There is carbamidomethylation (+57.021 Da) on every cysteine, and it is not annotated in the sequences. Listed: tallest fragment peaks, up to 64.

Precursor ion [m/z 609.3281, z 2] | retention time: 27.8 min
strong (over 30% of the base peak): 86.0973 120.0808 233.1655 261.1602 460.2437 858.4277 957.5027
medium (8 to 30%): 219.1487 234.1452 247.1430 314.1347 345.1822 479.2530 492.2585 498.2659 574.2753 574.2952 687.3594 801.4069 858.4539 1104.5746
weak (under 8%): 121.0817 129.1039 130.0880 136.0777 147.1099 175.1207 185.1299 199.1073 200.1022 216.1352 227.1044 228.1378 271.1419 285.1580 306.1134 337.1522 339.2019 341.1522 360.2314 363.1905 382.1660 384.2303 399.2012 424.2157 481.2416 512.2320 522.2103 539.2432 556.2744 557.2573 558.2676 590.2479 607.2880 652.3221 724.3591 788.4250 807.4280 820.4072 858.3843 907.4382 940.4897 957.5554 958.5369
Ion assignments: 147.1099 [y1]; 234.1452 [y2]; 363.1905 [y3]; 460.2437 [y4]; 574.2753 [y5]; 687.3594 [y6]; 801.4069 [y7]; 858.4277 [y8]; 957.5027 [y9]; 479.2530 [y9++]; 1104.5746 [y10]; 261.1602 [b2]; 360.2314 [b3]; 129.1039 [y1-H2O]; 130.0880 [y1-NH3]; 216.1352 [y2-H2O]; 345.1822 [y3-H2O]; 556.2744 [y5-H2O]; 557.2573 [y5-NH3]; 940.4897 [y9-NH3]; 233.1655 [a2]; 199.1073 [internal-PE-CO]; 219.1487 [internal-FV-CO]; 227.1044 [internal-PE]; 247.1430 [internal-FV]; 271.1419 [internal-VGN]; 285.1580 [internal-GNL]; 314.1347 [internal-PES]; 399.2012 [internal-GNLN]; 86.0973 [immonium L/I]; 120.0808 [immonium F]
Sequence: IFVGNLNPESK
ID confidence: 0.99
Formula: C55H88N14O17
Calculated monoisotopic mass: 1216.6452 Da
Matched intensity: 75%
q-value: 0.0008
Neutral mass: 1216.642 Da

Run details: The origin of the sample is Schistosoma haematobium. First in-depth proteomic characterisation of Schistosoma haematobium extracts that interact with the host: adult excretory/secretory products, adult tegument, egg excretory/secretory products and soluble egg antigens. Adult ES, tegument and egg ES were fractionated by OFFGEL electrophoresis into 24 fractions per replicate, while soluble egg antigen samples were digested in solution; numbers of replicates differ between extracts. Conditions of this sample: run type: fraction series; strain: Egyptian strain; extract: OFFGEL fraction, trypsin digest; fraction: 11. Digestion enzyme: trypsin. The data come from TripleTOF 5600.